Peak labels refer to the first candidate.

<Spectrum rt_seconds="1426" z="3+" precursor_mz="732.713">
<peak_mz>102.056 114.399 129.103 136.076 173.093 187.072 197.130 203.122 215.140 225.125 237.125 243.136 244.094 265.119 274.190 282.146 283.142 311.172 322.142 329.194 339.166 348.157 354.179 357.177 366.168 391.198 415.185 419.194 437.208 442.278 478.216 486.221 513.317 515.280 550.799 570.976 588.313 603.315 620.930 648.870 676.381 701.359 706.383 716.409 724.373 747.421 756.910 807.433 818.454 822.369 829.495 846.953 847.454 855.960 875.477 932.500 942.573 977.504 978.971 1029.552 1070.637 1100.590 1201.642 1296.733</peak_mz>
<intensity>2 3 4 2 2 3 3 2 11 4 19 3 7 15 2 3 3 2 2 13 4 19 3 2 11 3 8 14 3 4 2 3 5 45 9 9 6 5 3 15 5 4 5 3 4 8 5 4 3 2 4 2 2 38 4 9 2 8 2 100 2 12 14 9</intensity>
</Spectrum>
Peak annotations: 274.190 (y2), 588.313 (y5), 716.409 (y6), 829.495 (y7), 942.573 (y8), 1070.637 (y10), 1296.733 (y12), 648.870 (y12²⁺), 706.383 (y13²⁺), 756.910 (y14²⁺), 807.433 (y15²⁺), 855.960 (y16²⁺), 977.504 (y19²⁺), 243.136 (b2), 357.177 (b4), 486.221 (b5), 846.953 (y16-H2O²⁺), 847.454 (y16-NH3²⁺), 225.125 (b2-H2O), 282.146 (b3-H2O), 339.166 (b4-H2O), 102.056 (a1), 215.140 (a2), 244.094 (GGE internal), 415.185 (PTTD internal)
Call: ELGGEPTTDPEGAIIKGQEVR
Assignment confidence: 0.99
Next best: none
Modifications: none | Molecular formula: C93H154N26O35 | Matched intensity: 29% | Bonds covered: 13 of 20 | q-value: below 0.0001 | Protein: Bacterioferritin (bfr, Q72C87) | Protein's organism: Nitratidesulfovibrio vulgaris | Precursor neutral mass: 2195.117 Da | Order not fixed by the main ion series: E1-L2, P10-E11, G12-A13, G17-E19, V20-R21
Likely co-fragmented peptide: TYTAPGGAAYALPGR/2 at m/z 733.38, with 265.119 (b2), 329.194 (y3), 366.168 (b3), 437.208 (b4), 442.278 (y4), 513.317 (y5), 676.381 (y6), 747.421 (y7), 818.454 (y8), 875.477 (y9), 932.500 (y10), 1029.552 (y11), 1100.590 (y12), 1201.642 (y13)

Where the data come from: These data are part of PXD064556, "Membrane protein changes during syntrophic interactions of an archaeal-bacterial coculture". The study covers Nitratidesulfovibrio vulgaris str. Hildenborough and Methanococcus maripaludis S2. Proteins were proteolysed with trypsin. Instrument and fragmentation method: Orbitrap Exploris 480, HCD.